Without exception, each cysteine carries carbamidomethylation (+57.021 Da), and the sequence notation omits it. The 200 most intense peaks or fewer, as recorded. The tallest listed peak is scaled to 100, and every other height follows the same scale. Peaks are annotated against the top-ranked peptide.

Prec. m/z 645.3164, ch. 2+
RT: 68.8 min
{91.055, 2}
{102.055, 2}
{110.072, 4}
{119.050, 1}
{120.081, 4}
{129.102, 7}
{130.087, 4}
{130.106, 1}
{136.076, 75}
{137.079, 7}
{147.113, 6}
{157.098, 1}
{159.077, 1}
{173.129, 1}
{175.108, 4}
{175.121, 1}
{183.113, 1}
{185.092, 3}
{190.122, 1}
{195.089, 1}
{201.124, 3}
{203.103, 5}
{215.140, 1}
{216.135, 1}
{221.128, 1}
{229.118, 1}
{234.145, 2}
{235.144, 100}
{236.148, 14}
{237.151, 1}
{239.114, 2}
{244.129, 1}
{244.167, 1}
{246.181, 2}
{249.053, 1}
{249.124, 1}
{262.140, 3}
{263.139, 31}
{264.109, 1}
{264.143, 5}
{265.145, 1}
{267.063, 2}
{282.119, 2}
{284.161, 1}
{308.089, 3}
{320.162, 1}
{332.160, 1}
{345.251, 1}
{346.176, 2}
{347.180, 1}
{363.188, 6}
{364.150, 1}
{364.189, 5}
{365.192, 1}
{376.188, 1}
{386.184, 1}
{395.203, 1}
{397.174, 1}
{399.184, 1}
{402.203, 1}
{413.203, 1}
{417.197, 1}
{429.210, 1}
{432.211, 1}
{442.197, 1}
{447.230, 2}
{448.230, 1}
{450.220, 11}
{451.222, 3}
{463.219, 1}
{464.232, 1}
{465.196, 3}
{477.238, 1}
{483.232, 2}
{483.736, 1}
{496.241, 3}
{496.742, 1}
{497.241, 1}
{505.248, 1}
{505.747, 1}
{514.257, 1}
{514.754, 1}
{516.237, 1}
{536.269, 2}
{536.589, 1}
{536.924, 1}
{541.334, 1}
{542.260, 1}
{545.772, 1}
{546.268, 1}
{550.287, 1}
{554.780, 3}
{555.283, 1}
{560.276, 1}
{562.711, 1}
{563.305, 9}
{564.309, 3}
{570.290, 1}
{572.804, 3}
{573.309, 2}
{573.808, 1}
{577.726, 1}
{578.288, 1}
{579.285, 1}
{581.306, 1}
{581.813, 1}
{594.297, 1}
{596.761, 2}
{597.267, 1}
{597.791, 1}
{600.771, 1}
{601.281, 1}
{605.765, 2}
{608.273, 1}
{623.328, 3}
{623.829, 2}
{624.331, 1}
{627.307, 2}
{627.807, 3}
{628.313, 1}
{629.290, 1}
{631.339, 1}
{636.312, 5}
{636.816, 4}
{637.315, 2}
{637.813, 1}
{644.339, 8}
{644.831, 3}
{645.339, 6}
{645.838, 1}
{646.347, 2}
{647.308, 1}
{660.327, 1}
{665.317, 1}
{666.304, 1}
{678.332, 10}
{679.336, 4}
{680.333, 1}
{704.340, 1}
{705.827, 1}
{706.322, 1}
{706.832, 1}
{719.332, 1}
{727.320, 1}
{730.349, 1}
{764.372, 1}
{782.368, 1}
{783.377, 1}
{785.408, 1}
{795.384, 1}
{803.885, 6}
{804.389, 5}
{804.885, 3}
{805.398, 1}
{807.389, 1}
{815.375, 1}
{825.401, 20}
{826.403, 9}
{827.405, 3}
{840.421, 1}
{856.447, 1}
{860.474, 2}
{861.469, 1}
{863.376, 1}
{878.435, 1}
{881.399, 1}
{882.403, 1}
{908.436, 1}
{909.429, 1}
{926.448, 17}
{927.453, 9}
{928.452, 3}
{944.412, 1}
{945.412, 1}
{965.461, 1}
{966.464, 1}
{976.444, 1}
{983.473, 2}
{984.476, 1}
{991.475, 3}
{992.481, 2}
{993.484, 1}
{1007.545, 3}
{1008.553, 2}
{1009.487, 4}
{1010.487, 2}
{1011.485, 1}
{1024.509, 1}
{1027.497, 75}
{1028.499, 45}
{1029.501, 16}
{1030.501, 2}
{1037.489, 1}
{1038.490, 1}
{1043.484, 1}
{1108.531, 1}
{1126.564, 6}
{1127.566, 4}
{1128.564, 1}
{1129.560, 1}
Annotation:
- 120.081: Imm-F
- 129.102: y1-H2O
- 130.087: y1-NH3
- 130.106: y1-H2O 13C
- 136.076: Imm-Y
- 137.079: Imm-Y 13C
- 147.113: y1
- 173.129: internal VT-CO
- 175.108: internal TT-CO
- 183.113: internal VT-H2O
- 185.092: internal TT-H2O
- 201.124: internal VT
- 203.103: internal TT
- 221.128: internal TF-CO
- 229.118: internal DL
- 235.144: a2
- 236.148: a2 13C
- 237.151: a2 13C2
- 244.129: y2-H2O
- 249.124: internal TF
- 262.140: y2
- 263.139: b2
- 264.143: b2 13C
- 265.145: b2 13C2
- 346.176: b3-H2O
- 347.180: b3-H2O 13C
- 363.188: y3
- 364.150: internal TFD
- 376.188: internal FDL
- 413.203: y7(2+)
- 417.197: internal DLST
- 432.211: y4-H2O
- 450.220: y4
- 451.222: y4 13C
- 463.219: internal FDLS
- 465.196: internal TTFD
- 477.238: internal TFDL
- 505.248: y9-H2O(2+)
- 505.747: y9-H2O(2+) 13C
- 514.257: y9(2+)
- 514.754: y9(2+) 13C
- 554.780: y10-H2O(2+)
- 555.283: y10-H2O(2+) 13C
- 563.305: y5
- 564.309: y5 13C
- 594.297: b5-H2O
- 636.312: prec-H2O(2+)
- 636.816: prec-H2O(2+) 13C
- 637.315: prec-H2O(2+) 13C2
- 637.813: prec-H2O(2+) 13C3
- 660.327: y6-H2O
- 678.332: y6
- 679.336: y6 13C
- 680.333: y6 13C2
- 807.389: y7-H2O
- 825.401: y7
- 826.403: y7 13C
- 827.405: y7 13C2
- 840.421: b7
- 908.436: y8-H2O
- 926.448: y8
- 927.453: y8 13C
- 928.452: y8 13C2
- 1009.487: y9-H2O
- 1010.487: y9-H2O 13C
- 1011.485: y9-H2O 13C2
- 1027.497: y9
- 1028.499: y9 13C
- 1029.501: y9 13C2
- 1030.501: y9 13C3
- 1126.564: y10
- 1127.566: y10 13C
- 1128.564: y10 13C2
- 1129.560: y10 13C3
Top candidate: YVTTFDLSTDK, probability 0.99
Modifications: none
Elemental formula: C58H88N12O21
Explained intensity: 77%
Cleavages seen: 10 of 10
Neutral mass: 1288.618 Da
Order taken from the database: none

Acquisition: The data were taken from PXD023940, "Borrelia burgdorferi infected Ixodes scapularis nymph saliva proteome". Sample conditions: organism: Ixodes scapularis; material: saliva. The protein sample was treated with trypsin for digestion. MS instrument: Q Exactive.